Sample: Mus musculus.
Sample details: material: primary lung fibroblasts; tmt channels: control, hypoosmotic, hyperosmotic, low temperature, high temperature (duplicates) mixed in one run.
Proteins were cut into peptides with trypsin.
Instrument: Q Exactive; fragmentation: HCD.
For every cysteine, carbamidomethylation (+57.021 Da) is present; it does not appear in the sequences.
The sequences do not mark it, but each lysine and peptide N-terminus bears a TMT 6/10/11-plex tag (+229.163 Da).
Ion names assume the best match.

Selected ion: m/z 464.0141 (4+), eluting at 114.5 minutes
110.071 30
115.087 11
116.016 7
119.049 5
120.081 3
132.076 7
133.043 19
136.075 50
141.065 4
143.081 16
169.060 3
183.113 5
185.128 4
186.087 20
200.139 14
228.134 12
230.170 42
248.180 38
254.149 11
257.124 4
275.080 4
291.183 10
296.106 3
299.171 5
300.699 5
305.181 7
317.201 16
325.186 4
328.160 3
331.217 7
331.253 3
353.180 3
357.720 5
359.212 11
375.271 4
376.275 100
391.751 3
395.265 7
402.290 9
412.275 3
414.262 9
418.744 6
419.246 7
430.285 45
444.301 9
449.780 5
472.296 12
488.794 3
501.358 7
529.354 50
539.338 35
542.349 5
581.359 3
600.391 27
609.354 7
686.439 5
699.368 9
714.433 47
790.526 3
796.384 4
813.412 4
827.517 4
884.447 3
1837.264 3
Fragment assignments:
y1 376.275
y2 539.338
y3 699.368
y4 813.412
y5 884.447
b1 317.201
b2 430.285
b3 529.354
b4 600.391
b5 714.433
b6 827.517
y4-NH3 796.384
b2-H2O 412.275
a2 402.290
a3 501.358
a5 686.439
int(AA-CO) 115.087
int(AA) 143.081
int(LA) 185.128
int(AN) 186.087
int(NL-CO) 200.139
int(NL) 228.134
int(AAN) 257.124
int(NC) 275.080
int(ANL) 299.171
int(AAAN) 328.160
imm. C(cam) 133.043
imm. Y 136.075
cleaved tag 230.170
Matches:
* SLVANLAAANCYK (0.99)
PTMs: only the fixed ones
Mass error: -0.5 ppm
Bonds covered: 11 of 12
From protein: Adenosine kinase (Adk, P55264)
Location: 149-161
Taxon: Mus musculus
Observed mass: 1852.027 Da
Order taken from the database: none